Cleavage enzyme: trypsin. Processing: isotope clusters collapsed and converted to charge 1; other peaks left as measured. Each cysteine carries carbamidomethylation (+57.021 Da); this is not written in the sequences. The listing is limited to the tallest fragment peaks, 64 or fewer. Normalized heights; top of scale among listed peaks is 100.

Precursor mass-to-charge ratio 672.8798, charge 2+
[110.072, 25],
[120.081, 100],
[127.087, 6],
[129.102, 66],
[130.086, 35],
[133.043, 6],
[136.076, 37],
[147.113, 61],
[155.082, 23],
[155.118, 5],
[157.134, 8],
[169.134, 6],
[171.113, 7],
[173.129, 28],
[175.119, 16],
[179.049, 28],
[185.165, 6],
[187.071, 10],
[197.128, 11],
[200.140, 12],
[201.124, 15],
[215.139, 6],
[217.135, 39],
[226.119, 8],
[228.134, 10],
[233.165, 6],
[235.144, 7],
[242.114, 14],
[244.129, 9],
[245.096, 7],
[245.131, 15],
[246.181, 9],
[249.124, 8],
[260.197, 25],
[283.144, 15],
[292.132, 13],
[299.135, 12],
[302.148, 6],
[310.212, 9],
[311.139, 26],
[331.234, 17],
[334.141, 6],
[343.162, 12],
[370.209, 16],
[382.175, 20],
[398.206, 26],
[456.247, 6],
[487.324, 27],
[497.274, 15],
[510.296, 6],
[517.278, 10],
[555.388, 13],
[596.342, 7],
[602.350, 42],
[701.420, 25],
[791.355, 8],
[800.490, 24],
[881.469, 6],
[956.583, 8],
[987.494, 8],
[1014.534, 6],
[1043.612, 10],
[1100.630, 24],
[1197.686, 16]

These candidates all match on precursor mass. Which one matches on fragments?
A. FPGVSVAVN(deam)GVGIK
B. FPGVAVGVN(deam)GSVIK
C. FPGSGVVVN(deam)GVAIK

The answer is C. Compare the matched b and y ions: 7 for A, 7 for B and 14 for C.

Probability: 99%
Interpreted peaks: 147.113 -> y1, 260.197 -> y2, 331.234 -> y3, 487.324 -> y5, 602.350 -> y6, 701.420 -> y7, 800.490 -> y8, 956.583 -> y10, 1043.612 -> y11, 1100.630 -> y12, 1197.686 -> y13, 245.131 -> b2, 302.148 -> b3, 1014.534 -> b11, 129.102 -> y1-H2O, 130.086 -> y1-NH3, 217.135 -> a2, 127.087 -> internal-PG-CO, 155.082 -> internal-PG, 171.113 -> internal-VA, 226.119 -> internal-SGV-H2O, 228.134 -> internal-GVA, 242.114 -> internal-PGS, 244.129 -> internal-SGV, 299.135 -> internal-PGSG, 343.162 -> internal-N(deam)GVA, 398.206 -> internal-PGSGV, 497.274 -> internal-PGSGVV, 120.081 -> F immonium